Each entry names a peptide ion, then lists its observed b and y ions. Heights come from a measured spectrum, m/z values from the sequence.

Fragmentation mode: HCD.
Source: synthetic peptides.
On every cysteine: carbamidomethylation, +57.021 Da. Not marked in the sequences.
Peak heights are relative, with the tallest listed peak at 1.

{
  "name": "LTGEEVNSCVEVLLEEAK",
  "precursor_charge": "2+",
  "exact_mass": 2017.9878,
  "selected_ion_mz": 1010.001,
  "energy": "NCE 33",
  "data": [[147.1128,0.42,"y1"],[215.1390,0.73,"b2"],[218.1499,0.69,"y2"],[272.1605,0.17,"b3"],[347.1925,0.45,"y3"],[401.2031,0.40,"b4"],[476.2351,0.84,"y4"],[530.2457,0.34,"b5"],[589.3192,0.80,"y5"],[629.3141,0.19,"b6"],[702.4033,1.00,"y6"],[801.4716,0.32,"y7"],[930.5142,0.44,"y8"],[1029.5826,0.41,"y9"],[1189.6133,0.34,"y10"],[1276.6454,0.53,"y11"],[1390.6882,0.56,"y12"],[1489.7567,0.15,"y13"]]
}

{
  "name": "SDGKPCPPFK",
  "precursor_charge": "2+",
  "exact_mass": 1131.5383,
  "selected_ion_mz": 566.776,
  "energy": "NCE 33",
  "data": [[147.1128,0.15,"y1"],[203.0663,0.07,"b2"],[260.0877,0.03,"b3"],[294.1812,0.04,"y2"],[323.1367,0.01,"b6^2"],[371.6631,0.04,"b7^2"],[373.1887,0.12,"y6^2"],[388.1827,0.02,"b4"],[391.2340,0.06,"y3"],[420.1895,0.02,"b8^2"],[437.2362,0.03,"y7^2"],[465.7469,0.08,"y8^2"],[485.2354,0.03,"b5"],[488.2867,0.90,"y4"],[523.2604,0.02,"y9^2"],[645.2661,0.07,"b6"],[648.3174,0.07,"y5"],[742.3188,0.02,"b7"],[745.3702,1.00,"y6"],[839.3716,0.01,"b8"],[873.4651,0.02,"y7"],[930.4866,0.08,"y8"],[986.4400,0.03,"b9"],[1045.5135,0.01,"y9"]]
}

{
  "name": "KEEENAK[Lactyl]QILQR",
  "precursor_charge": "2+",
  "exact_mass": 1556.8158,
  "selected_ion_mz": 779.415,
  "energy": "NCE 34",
  "data": [[175.1190,1.00,"y1"],[258.1448,0.43,"b2"],[303.1775,0.29,"y2"],[351.1587,0.13,"b6^2"],[387.1874,0.14,"b3"],[416.2616,0.37,"y3"],[529.3456,0.19,"y4"],[657.4042,0.34,"y5"],[857.5203,0.54,"y6"],[928.5574,0.43,"y7"],[1029.4847,0.18,"b8"],[1042.6003,0.65,"y8"],[1171.6429,0.38,"y9"],[1300.6855,1.00,"y10"],[1429.7281,0.67,"y11"]]
}

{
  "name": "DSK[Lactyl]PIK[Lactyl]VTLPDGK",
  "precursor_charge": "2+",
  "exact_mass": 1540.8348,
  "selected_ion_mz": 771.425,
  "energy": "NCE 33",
  "data": [[147.1128,0.06,"y1"],[203.0663,0.02,"b2"],[204.1343,0.25,"y2"],[319.1612,0.07,"y3"],[403.1823,0.44,"b3"],[416.2140,0.85,"y4"],[465.2687,0.01,"y8^2"],[500.2351,0.03,"b4"],[521.8108,0.05,"y9^2"],[529.2980,0.15,"y5"],[570.3372,0.30,"y10^2"],[612.3477,0.01,"b10^2"],[613.3192,0.02,"b5"],[630.3457,0.33,"y6"],[670.3952,0.10,"y11^2"],[729.4141,0.29,"y7"],[813.4352,0.02,"b6"],[912.5037,0.01,"b7"],[929.5302,0.32,"y8"],[1042.6143,0.29,"y9"],[1139.6670,1.00,"y10"],[1339.7832,0.01,"y11"]]
}

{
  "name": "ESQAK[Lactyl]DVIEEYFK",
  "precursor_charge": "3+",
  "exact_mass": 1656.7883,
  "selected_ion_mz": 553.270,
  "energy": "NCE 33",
  "data": [[147.1128,0.35,"y1"],[294.1812,0.51,"y2"],[416.1776,0.11,"b4"],[457.2445,0.49,"y3"],[586.2871,0.44,"y4"],[715.3297,1.00,"y5"],[731.3206,0.30,"b6"],[828.4138,0.87,"y6"],[830.3890,0.12,"b7"]]
}

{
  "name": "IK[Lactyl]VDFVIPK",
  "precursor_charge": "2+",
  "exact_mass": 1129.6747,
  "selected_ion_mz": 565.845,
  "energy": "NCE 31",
  "data": [[147.1128,0.13,"y1"],[244.1656,1.00,"y2"],[264.6550,0.01,"b4^2"],[314.2074,0.33,"b2"],[357.2496,0.09,"y3"],[359.7103,0.01,"y6^2"],[413.2758,0.07,"b3"],[456.3181,0.01,"y4"],[509.3026,0.05,"y8^2"],[528.3028,0.07,"b4"],[603.3865,0.05,"y5"],[675.3712,0.12,"b5"],[718.4134,0.12,"y6"],[774.4396,0.12,"b6"],[817.4818,0.25,"y7"],[887.5237,0.02,"b7"],[1017.5979,0.10,"y8"]]
}

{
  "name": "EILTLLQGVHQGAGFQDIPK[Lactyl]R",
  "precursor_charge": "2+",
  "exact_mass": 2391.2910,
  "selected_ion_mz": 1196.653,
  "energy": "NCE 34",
  "data": [[175.1190,0.41,"y1"],[243.1339,0.32,"b2"],[356.2180,0.23,"b3"],[457.2657,0.32,"b4"],[472.2878,1.00,"y3"],[585.3719,0.95,"y4"],[713.3653,0.09,"y12^2"],[1160.6058,0.59,"y10"],[1288.6644,0.28,"y11"],[1425.7234,0.42,"y12"],[1581.8132,0.27,"y14"],[1709.8718,0.14,"y15"]]
}

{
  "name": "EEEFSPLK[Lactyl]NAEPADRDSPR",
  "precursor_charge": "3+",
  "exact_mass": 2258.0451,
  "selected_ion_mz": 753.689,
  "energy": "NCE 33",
  "data": [[175.1190,0.11,"y1"],[259.0925,0.14,"b2"],[359.2037,0.26,"y3"],[388.1351,0.06,"b3"],[457.2279,0.19,"y8^2"],[521.7493,0.04,"y9^2"],[557.2678,0.13,"y10^2"],[614.2892,0.17,"y11^2"],[630.3318,0.08,"y5"],[714.3473,0.18,"y12^2"],[770.8893,0.15,"y13^2"],[819.4157,1.00,"y14^2"],[862.9318,0.57,"y15^2"],[913.4486,0.05,"y8"],[936.4659,0.34,"y16^2"],[1000.9872,0.24,"y17^2"]]
}

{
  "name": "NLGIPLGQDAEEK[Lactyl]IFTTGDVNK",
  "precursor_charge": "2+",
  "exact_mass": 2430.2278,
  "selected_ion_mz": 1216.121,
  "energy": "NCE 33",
  "data": [[147.1128,0.09,"y1"],[228.1343,1.00,"b2"],[261.1557,0.08,"y2"],[285.1557,0.79,"b3"],[360.2242,0.05,"y3"],[398.2398,0.06,"b4"],[532.2725,0.12,"y5"],[633.3203,0.17,"y6"],[734.3679,0.20,"y7"],[881.4363,0.32,"y8"],[994.5204,0.15,"y9"],[1017.5049,0.07,"y18^2"],[1194.6365,0.08,"y10"],[1323.6791,0.05,"y11"],[1452.7217,0.09,"y12"],[1638.7858,0.05,"y14"],[1823.8657,0.06,"y16"]]
}

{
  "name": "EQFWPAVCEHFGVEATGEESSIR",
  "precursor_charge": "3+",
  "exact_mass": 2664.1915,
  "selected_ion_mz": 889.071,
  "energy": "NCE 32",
  "data": [[175.1190,0.17,"y1"],[258.1085,0.50,"b2"],[288.2030,0.01,"y2"],[375.2350,0.02,"y3"],[405.1768,0.26,"b3"],[462.2671,0.06,"y4"],[475.2329,0.01,"y9^2"],[591.2562,0.02,"b4"],[591.3097,0.07,"y5"],[716.3112,0.14,"b11^2"],[720.3522,0.05,"y6"],[759.8628,0.02,"y14^2"],[777.3737,0.14,"y7"],[878.4214,0.09,"y8"],[904.3994,0.19,"y16^2"],[944.9198,0.01,"b16^2"],[949.4585,0.12,"y9"],[953.9336,0.08,"y17^2"],[989.4521,0.06,"y18^2"],[1037.9785,1.00,"y19^2"],[1078.5011,0.10,"y10"],[1131.0182,0.11,"y20^2"],[1177.5696,0.01,"y11"],[1204.5524,0.08,"y21^2"],[1234.5909,0.19,"y12"],[1381.6594,0.13,"y13"],[1518.7183,0.17,"y14"],[1647.7609,0.03,"y15"],[1906.8600,0.02,"y17"]]
}

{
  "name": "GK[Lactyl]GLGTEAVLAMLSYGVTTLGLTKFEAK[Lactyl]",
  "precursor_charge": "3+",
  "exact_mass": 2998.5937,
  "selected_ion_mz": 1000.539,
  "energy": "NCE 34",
  "data": [[110.0706,0.03,"y1^2"],[219.1339,1.00,"y1"],[258.1448,0.02,"b2"],[290.1711,0.53,"y2"],[315.1663,0.02,"b3"],[398.2160,0.01,"y6^2"],[428.2504,0.01,"b4"],[485.2718,0.01,"b5"],[566.2820,0.03,"y4"],[810.9187,0.14,"b16^2"],[860.4529,0.06,"b17^2"],[910.9767,0.04,"b18^2"],[1001.5319,0.07,"y18^2"],[1046.5533,0.02,"b21^2"],[1620.8302,0.09,"b16"],[1719.8986,0.08,"b17"],[1820.9463,0.03,"b18"]]
}